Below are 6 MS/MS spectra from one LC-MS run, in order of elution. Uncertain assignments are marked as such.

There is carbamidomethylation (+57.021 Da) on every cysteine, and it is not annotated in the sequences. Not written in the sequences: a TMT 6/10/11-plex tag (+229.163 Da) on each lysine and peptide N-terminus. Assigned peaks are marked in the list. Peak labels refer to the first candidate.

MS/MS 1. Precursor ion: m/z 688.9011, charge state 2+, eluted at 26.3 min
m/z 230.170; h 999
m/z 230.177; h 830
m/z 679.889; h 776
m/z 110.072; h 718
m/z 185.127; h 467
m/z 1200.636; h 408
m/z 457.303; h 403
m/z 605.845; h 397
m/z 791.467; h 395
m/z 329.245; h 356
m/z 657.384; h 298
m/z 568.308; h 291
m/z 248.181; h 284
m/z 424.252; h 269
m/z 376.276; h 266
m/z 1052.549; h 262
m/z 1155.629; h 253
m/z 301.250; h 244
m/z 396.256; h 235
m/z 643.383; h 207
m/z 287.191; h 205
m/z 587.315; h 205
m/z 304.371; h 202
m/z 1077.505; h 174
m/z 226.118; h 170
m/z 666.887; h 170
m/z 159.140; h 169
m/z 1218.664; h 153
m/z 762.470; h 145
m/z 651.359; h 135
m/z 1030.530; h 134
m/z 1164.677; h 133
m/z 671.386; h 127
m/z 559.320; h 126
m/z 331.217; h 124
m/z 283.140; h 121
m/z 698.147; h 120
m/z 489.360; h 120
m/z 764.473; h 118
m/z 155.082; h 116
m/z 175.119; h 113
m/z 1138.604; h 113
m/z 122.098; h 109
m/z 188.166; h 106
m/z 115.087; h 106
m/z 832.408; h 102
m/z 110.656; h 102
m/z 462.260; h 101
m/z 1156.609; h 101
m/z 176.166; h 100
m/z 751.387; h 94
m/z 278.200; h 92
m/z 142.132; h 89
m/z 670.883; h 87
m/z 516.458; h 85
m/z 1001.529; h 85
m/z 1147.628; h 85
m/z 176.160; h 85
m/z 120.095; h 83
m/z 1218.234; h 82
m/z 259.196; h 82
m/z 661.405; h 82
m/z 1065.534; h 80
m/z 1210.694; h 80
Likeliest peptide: not identified

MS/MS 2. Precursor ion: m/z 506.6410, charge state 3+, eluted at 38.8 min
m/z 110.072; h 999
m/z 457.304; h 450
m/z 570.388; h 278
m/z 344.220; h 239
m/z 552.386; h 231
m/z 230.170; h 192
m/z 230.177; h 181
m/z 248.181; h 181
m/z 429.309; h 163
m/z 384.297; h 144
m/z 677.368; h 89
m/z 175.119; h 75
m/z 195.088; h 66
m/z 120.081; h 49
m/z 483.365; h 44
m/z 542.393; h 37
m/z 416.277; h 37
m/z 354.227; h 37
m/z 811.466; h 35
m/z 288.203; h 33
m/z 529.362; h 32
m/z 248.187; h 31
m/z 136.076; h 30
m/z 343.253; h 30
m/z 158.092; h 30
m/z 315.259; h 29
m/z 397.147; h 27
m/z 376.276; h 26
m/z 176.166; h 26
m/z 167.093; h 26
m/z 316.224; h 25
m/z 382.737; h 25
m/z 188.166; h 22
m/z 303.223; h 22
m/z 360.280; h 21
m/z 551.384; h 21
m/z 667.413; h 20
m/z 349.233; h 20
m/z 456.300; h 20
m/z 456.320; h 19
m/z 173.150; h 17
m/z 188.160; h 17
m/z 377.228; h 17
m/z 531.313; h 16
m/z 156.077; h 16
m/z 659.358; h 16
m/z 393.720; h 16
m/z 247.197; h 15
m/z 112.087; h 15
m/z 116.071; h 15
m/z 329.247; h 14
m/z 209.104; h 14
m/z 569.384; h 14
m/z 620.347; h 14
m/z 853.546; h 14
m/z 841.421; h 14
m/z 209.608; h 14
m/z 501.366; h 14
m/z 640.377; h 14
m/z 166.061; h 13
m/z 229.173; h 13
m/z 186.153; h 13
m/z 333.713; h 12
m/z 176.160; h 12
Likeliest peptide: not identified

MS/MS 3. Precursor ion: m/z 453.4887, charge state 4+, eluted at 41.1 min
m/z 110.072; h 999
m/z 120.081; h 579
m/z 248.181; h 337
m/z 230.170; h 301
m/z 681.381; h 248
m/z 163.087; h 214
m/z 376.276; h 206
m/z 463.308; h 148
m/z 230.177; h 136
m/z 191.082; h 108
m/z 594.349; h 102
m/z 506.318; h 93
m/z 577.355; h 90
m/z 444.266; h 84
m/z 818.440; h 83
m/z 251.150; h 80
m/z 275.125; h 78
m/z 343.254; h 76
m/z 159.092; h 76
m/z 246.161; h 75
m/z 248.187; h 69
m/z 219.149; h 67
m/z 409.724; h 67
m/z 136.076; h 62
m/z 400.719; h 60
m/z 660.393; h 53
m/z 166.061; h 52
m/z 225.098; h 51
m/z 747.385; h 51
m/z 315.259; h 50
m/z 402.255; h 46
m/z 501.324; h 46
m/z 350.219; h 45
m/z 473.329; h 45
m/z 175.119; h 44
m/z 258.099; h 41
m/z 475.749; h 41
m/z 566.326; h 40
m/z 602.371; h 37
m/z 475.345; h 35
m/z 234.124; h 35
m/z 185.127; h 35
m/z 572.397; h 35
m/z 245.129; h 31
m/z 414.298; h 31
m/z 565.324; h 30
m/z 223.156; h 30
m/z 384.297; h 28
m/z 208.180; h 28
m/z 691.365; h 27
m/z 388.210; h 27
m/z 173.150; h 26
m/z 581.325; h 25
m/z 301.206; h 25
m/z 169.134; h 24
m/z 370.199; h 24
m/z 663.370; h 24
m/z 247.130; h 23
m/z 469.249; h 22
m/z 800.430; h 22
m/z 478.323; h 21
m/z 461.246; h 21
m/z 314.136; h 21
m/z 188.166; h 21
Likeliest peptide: no reliable match

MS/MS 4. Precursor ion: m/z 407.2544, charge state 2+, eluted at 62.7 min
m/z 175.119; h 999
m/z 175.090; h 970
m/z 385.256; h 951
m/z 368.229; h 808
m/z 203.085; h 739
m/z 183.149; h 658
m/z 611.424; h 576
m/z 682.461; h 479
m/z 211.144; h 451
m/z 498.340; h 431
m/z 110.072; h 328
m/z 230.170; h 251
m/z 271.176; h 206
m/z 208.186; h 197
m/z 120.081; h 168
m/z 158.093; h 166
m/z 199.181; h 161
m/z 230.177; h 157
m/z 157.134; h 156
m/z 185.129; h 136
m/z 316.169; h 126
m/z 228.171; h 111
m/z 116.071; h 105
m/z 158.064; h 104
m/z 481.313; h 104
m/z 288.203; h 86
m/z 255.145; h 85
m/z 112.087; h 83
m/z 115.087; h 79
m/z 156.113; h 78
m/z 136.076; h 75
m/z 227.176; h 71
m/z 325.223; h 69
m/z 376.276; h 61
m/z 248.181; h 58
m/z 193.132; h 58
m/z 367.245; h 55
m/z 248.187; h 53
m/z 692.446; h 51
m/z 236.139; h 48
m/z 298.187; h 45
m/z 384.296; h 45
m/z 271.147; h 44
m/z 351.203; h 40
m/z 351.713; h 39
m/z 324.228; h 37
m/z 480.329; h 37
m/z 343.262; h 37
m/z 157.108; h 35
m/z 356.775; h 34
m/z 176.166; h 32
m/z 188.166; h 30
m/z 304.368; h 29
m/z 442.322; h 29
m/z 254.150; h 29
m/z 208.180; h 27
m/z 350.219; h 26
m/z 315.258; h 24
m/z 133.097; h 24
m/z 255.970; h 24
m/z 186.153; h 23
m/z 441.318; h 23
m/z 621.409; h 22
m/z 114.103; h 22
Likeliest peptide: no confident match

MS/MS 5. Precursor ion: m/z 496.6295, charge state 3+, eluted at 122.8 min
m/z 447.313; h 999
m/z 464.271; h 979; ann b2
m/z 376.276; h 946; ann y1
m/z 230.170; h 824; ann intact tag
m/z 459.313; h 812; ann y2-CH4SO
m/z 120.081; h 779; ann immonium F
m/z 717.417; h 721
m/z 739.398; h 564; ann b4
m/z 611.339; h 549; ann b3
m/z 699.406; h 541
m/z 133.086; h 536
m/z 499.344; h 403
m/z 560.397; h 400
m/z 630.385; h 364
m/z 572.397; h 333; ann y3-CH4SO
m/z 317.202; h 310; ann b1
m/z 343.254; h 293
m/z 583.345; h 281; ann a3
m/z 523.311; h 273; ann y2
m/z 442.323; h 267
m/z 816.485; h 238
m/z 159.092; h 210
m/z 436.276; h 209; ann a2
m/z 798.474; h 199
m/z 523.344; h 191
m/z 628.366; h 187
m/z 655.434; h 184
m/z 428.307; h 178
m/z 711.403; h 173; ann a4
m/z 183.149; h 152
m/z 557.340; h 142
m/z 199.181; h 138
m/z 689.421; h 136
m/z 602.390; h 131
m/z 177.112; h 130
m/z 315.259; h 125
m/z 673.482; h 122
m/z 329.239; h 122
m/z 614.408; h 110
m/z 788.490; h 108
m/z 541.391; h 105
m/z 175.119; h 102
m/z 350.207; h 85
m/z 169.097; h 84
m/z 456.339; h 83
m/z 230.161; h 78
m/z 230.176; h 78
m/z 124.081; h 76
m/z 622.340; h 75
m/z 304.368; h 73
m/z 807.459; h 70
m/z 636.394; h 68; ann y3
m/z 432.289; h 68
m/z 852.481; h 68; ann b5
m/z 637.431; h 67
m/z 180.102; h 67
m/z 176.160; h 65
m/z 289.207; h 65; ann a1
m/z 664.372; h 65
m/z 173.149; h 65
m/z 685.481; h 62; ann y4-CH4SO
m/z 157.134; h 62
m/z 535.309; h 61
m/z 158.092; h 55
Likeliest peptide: SFFQLLM[+15.9949]K (confidence 90%)
Monoisotopic mass: 1486.8624 Da
Error: +2.9 ppm
Stretches of unproven order: none

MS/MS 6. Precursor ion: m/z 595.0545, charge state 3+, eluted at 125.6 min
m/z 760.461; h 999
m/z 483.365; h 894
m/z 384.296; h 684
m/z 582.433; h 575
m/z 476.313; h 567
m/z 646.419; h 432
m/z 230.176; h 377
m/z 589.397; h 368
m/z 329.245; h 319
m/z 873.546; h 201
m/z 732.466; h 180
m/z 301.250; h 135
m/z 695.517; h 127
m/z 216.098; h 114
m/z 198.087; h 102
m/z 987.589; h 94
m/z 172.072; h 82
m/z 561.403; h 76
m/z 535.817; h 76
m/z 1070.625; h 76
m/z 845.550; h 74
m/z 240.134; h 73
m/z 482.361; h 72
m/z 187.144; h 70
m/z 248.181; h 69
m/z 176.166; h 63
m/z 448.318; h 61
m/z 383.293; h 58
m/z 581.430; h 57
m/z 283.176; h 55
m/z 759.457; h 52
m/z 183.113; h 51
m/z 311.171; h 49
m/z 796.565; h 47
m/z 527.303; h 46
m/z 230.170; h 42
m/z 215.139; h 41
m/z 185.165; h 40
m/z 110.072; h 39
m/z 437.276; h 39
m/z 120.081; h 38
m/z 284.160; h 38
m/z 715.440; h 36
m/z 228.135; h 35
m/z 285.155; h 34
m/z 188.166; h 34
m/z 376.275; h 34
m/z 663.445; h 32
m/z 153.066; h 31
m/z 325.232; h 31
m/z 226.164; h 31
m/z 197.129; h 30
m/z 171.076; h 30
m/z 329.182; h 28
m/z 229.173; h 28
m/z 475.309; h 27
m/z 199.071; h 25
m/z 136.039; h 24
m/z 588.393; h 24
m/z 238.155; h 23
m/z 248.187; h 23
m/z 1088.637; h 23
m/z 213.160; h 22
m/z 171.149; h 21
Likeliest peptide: no peptide assigned

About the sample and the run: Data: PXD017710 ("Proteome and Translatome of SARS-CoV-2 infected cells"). Sample: Homo sapiens. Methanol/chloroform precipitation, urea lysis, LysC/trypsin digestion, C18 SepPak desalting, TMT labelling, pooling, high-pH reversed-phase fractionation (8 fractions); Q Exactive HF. Digested with trypsin. Instrument: Q Exactive HF (fragmentation by HCD).